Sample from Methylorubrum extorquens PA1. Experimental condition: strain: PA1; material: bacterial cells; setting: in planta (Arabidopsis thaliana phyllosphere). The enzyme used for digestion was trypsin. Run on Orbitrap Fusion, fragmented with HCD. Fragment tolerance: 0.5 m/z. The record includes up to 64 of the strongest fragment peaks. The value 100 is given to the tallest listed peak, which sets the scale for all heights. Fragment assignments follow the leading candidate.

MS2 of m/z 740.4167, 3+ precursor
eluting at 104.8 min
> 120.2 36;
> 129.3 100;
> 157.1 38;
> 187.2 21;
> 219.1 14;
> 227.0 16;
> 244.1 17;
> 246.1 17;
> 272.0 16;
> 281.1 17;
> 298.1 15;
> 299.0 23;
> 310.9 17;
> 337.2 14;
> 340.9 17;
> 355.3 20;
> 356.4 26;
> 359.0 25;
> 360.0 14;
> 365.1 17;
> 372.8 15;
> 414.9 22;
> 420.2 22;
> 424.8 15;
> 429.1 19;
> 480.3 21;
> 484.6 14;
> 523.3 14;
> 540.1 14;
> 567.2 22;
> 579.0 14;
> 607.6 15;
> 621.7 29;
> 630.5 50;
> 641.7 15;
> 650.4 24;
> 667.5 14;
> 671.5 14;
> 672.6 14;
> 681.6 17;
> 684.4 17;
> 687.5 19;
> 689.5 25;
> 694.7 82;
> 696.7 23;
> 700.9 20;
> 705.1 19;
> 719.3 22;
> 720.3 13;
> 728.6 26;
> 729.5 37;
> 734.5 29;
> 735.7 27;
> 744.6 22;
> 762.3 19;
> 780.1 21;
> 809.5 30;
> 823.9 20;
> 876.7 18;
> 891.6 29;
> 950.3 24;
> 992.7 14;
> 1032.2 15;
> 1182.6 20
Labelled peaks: immonium F 120.2 | a2 or y1-H2O 129.3 | b2 157.1 | y2 246.1 | b3 272.0 | y7²⁺ 372.8 | y4 420.2 | y6 630.5 | y17³⁺ 650.4 | y12²⁺ 705.1 | b13-H2O²⁺ 729.5 | y7 744.6 | y8 891.6 | y18²⁺ 1032.2
Proposed peptide: GVDAEILLKLEFFNPISSVK - 90%
Modified residues: none | Elemental formula: C104H167N23O30 | Theoretical neutral mass: 2218.2249 Da | Intensity explained: 30% | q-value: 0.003 | Measured neutral mass: 2218.228 Da